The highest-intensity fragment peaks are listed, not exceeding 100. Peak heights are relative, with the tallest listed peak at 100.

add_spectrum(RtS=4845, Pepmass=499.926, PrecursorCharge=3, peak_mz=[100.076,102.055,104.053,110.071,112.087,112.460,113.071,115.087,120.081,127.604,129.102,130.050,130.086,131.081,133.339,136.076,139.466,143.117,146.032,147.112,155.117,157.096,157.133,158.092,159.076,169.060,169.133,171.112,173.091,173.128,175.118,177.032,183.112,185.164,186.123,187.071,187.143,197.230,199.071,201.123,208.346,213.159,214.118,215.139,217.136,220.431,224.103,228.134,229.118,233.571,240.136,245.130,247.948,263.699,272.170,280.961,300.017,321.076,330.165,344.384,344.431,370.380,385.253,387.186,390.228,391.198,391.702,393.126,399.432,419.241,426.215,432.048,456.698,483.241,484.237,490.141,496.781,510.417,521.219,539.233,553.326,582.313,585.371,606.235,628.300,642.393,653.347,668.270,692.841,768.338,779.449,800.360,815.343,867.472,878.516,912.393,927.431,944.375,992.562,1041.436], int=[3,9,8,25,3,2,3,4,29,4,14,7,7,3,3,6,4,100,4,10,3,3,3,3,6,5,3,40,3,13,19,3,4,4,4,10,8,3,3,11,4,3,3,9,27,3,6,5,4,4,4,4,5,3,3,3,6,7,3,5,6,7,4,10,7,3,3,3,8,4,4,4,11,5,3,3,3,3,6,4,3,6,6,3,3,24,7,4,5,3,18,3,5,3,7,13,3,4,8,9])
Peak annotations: [(175.118, "y1 +R"), (272.170, "y2 +P"), (385.253, "y3 +L"), (585.371, "y5 +SL"), (642.393, "y6 +G"), (779.449, "y7 +H"), (390.228, "y7++"), (878.516, "y8 +V"), (992.562, "y9 +N"), (496.781, "y9++"), (553.326, "y10++ +I"), (692.841, "y12++ +GC[Cysteinyl]"), (171.112, "b2 +LG"), (393.126, "b3 +C[Cysteinyl]"), (158.092, "y1-NH3"), (143.117, "a2"), (110.071, "H immonium"), (112.087, "R-NH3 immonium")]
Ranking: {"LGC[Cysteinyl]INVHGSLLPR": "90%"}
Modifications: cysteinylation on C3
Formula: C63H108N20O18S2
Theoretical neutral mass: 1496.7592 Da
Bonds covered: 11 of 12
Protein: Methionyl-tRNA formyltransferase (fmt, Q8X8F1)
Residues: 105-117
Observed mass: 1496.756 Da
Stretches of unproven order: S9-L10

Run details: A multicistronic plasmid carrying several genes relevant to a synthetic cell, forming a partial minimal genome, was expressed in the recombinant PURE cell-free system. The sample: material: cell-free expression reaction (PURE system); time: 16 h at 37 °C; extract: tryptic digest. The proteins underwent trypsin digestion. These spectra were measured on Q Exactive.